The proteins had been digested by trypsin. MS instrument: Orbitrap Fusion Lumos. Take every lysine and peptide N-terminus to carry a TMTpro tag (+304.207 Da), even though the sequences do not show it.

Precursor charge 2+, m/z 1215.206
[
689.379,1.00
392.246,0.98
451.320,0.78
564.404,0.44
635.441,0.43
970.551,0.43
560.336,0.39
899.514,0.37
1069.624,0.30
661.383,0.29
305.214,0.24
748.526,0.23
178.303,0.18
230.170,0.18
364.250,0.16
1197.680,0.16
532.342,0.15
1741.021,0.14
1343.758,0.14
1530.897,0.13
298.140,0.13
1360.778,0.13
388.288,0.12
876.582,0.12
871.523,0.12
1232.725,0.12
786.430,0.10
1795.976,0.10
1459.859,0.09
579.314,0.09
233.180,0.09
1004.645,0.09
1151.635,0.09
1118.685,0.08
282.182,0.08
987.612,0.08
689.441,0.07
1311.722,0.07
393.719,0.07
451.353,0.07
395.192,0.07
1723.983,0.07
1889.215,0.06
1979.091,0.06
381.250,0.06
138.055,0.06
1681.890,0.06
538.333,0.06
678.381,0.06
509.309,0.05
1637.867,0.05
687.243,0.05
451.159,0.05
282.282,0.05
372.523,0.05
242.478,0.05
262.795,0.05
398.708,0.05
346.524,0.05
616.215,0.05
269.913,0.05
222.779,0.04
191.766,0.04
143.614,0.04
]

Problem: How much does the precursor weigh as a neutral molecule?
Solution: Take the m/z, subtract 1.00728, multiply what remains by 2, and you get 2428.397 Da.

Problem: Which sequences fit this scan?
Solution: SPAEPIAVQNNQQLALK
ID confidence: near certain, 99%
Next best: none in contention

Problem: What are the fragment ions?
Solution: 689.379 b4, 392.246 b1, 451.320 y1, 564.404 y2, 635.441 y3, 970.551 b7, 560.336 b3, 899.514 b6, 1069.624 b8, 661.383 a4, 305.214 cleaved tag, 748.526 y4, 364.250 a1, 1197.680 b9, 532.342 a3, 1741.021 y13, 1343.758 y9-NH3, 1530.897 y11, 298.140 int PAE, 1360.778 y9, 876.582 y5, 871.523 a6, 1232.725 y8, 786.430 b5, 1459.859 y10, 579.314 int PAEPIA, 1004.645 y6, 1118.685 y7, 282.182 int PIA, 987.612 y6-NH3, 1311.722 b10, 395.192 int PAEP, 1979.091 b16, 381.250 int PIAV, 1681.890 b13, 509.309 int PIAVQ

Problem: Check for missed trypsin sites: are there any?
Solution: There are none.